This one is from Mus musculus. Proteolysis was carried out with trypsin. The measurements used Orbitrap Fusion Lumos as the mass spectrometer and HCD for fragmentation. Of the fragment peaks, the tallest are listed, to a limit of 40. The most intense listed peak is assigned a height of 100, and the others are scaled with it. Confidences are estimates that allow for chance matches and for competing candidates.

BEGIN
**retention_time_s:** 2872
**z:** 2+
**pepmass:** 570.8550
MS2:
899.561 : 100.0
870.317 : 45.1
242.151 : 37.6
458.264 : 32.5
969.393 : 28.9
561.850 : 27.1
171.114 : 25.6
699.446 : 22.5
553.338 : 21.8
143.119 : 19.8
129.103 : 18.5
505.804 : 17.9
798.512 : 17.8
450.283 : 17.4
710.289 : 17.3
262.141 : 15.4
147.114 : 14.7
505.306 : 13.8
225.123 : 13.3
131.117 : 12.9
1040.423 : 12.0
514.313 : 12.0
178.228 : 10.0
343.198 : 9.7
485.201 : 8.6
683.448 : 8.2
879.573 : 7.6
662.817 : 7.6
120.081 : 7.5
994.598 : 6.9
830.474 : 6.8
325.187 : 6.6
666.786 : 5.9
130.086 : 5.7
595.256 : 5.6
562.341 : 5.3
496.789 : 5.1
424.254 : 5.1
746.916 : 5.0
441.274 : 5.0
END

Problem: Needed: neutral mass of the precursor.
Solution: Result 1139.695 Da; calc: (m/z − 1.00728) × 2.

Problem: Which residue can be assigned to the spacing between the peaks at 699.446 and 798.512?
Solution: The interval measures 99.066 and matches valine (V), residue mass 99.068.

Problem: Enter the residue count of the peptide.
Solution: 10 residues in total.

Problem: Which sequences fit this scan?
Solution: LQTVKLPVDK - 99%

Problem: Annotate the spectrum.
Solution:
mz,ion
129.103,y1-H2O
130.086,y1-NH3
147.114,y1
225.123,b2-NH3
242.151,b2
262.141,y2
325.187,b3-H2O
343.198,b3
424.254,b4-H2O
441.274,y8-H2O²⁺
450.283,y8²⁺
458.264,y4
505.306,y9-H2O²⁺
505.804,y9-NH3²⁺
514.313,y9²⁺
553.338,b5-NH3
561.850,precursor-H2O²⁺
562.341,precursor-NH3²⁺
683.448,b6
699.446,y6
798.512,y7
879.573,b8
899.561,y8
994.598,b9

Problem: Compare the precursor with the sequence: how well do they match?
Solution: The computed m/z is 570.8530; the error is therefore +3.5 ppm.

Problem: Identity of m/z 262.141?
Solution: Ion y2 is the peak at m/z 262.141: the last 2 residues (DK), charge 1+.

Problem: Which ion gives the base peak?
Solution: The signal at m/z 899.561 corresponds to y8, namely the last 8 residues (TVKLPVDK), charge 1+.

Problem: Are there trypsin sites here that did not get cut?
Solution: Yes, 1: after K5.